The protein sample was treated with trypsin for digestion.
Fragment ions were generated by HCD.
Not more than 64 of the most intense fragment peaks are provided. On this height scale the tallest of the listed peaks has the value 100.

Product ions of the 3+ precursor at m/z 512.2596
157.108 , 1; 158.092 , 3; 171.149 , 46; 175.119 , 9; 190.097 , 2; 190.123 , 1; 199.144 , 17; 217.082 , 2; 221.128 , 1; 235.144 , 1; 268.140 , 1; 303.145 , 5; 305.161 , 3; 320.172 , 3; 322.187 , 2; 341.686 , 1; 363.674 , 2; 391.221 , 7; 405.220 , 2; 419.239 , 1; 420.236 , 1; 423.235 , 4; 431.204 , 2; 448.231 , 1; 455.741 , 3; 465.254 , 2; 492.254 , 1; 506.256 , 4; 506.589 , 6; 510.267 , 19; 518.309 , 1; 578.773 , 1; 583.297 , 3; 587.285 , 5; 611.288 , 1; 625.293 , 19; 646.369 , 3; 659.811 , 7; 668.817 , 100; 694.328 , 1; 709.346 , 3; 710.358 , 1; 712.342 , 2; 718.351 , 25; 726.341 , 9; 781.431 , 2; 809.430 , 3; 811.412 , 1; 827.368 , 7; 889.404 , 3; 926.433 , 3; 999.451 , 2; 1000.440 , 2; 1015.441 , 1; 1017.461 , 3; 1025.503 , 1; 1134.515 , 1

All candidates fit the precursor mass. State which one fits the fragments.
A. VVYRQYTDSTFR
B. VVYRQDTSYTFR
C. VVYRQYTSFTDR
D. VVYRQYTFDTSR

Answer A: VVYRQYTDSTFR.

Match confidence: confident
What each peak is:
- y1, 175.119
- y2, 322.187
- y3, 423.235
- y4, 510.267
- y5, 625.293
- y6, 726.341
- y6²⁺, 363.674
- y7, 889.404
- y8, 1017.461
- y9²⁺, 587.285
- y10²⁺, 668.817
- y11²⁺, 718.351
- b2, 199.144
- b4, 518.309
- b5, 646.369
- b6, 809.430
- b6²⁺, 405.220
- b7²⁺, 455.741
- b8, 1025.503
- y1-H2O, 157.108
- y1-NH3, 158.092
- y2-NH3, 305.161
- y4-H2O, 492.254
- y8-H2O, 999.451
- y8-NH3, 1000.440
- y9-NH3²⁺, 578.773
- y10-H2O²⁺, 659.811
- y11-H2O²⁺, 709.346
- a2, 171.149
- a6, 781.431
- p-H2O³⁺, 506.256
- p-NH3³⁺, 506.589
- int(TD), 217.082
- int(YR), 320.172
- int(VYR), 419.239
- int(YRQ), 448.231